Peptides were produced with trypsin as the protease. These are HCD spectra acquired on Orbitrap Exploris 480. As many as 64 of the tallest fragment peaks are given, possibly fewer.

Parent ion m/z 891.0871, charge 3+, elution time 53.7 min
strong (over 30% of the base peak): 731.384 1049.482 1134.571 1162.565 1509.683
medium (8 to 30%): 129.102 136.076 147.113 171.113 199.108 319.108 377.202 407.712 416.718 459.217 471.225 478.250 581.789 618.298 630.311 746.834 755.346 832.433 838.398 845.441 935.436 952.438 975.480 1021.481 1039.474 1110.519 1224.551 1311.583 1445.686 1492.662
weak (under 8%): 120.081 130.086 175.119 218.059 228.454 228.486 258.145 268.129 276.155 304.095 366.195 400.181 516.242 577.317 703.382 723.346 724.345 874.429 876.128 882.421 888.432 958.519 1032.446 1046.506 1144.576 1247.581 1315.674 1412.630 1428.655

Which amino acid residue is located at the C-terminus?
Lysine (K).

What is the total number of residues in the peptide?
Peptide length = 24 residues.

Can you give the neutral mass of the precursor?
Neutral mass = 3 × (m/z − 1.00728) = 2670.239 Da.

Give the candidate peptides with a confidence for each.
RNAEFLTCNIPTSNASNNM[+15.9949]VTTEK (prob. 0.99)

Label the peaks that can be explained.
120.081: imm F, 129.102: y1-H2O, 130.086: y1-NH3, 147.113: y1, 171.113: internal-PT-CO, 199.108: internal-PT, 218.059: internal-CN, 258.145: y2-H2O, 276.155: y2, 319.108: internal-TCN, 366.195: b6^2, 377.202: y3, 400.181: internal-PTSN, 407.712: b7-H2O^2, 416.718: b7^2, 459.217: b8-H2O^2, 471.225: b4, 478.250: y4, 516.242: b9-H2O^2, 577.317: y5, 581.789: b10^2, 618.298: b5, 630.311: b11^2, 723.346: y14-CH4SO^2, 731.384: b6, 746.834: y14-NH3^2, 755.346: y14^2, 832.433: b7, 838.398: y7, 935.436: b8, 952.438: y8, 975.480: y9-CH4SO, 1021.481: a9, 1032.446: b9-NH3, 1039.474: y9, 1046.506: y10-CH4SO, 1049.482: b9, 1110.519: y10, 1134.571: a10, 1162.565: b10, 1224.551: y11, 1247.581: y12-CH4SO, 1311.583: y12, 1412.630: y13, 1445.686: y14-CH4SO, 1492.662: y14-NH3, 1509.683: y14

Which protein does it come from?
Double-stranded RNA-specific adenosine deaminase (ADAR, P55265), residues 385 to 408.

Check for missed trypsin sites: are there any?
The missed-cleavage count is 1, with no cut after R1.